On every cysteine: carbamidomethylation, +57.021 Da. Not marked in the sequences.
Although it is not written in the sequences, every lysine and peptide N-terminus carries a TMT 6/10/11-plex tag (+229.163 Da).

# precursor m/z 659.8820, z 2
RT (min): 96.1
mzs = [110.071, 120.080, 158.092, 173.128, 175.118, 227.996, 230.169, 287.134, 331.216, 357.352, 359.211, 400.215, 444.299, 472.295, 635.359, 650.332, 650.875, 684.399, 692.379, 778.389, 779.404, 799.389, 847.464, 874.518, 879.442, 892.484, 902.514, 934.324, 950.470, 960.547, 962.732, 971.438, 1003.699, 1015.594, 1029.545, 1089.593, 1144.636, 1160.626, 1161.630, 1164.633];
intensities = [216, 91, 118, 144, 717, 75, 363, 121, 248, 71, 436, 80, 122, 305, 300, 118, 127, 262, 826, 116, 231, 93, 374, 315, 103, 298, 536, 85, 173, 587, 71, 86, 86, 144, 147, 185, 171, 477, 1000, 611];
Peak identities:
mz,ion
175.12,y1 +R
684.40,y6
847.46,y7 +Y
960.55,y8 +I
359.21,b1 +E
472.30,b2 +I
635.36,b3 +Y
692.38,b4 +G
902.51,b6 +PI
1015.59,b7 +L
1144.64,b8 +E
158.09,y1-NH3
287.13,y2-NH3
400.22,y3-NH3
331.22,a1
444.30,a2
874.52,a6
650.88,parent-H2O++
230.17,whole tag
Interpretation: EIYGPILER
Reliability: 99%
Calculated mass: 1317.7495 Da | Precursor error: -0.1 ppm | Matched intensity: 58% | From protein: Saccharopine dehydrogenase (NAD(+), L-glutamate-forming) (AASS, A0ABI7W0N0) | Position in protein: 975-983 | Protein's organism: Felis catus
Probable second peptide in the scan: FTGDGATAHLETGGFIR (3+), giving b4 650.33, b6 778.39, y7 779.40, b7 879.44, y8 892.48, b8 950.47, y9 1029.55

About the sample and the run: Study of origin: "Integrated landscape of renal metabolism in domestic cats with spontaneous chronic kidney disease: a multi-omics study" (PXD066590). Organism(s): Felis catus. Sample conditions: material: kidney cortex. The enzyme used for digestion was trypsin. Mass spectrometer: Orbitrap Fusion Lumos.